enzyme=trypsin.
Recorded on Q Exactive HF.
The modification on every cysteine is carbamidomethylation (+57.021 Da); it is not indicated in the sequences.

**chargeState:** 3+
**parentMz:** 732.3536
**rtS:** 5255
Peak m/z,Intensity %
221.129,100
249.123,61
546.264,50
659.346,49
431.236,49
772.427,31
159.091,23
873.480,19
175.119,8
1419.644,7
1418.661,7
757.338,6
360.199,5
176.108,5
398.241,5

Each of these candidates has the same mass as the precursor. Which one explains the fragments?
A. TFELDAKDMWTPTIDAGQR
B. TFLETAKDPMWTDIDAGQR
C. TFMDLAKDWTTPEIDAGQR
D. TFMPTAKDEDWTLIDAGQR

(D)

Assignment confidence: 99%
Peak assignments:
175.119 y1+
360.199 y3+
431.236 y4+
546.264 y5+
659.346 y6+
772.427 y7+
873.480 y8+
1418.661 y12+
249.123 b2+
221.129 a2+
398.241 internal-PTAK
159.091 imm W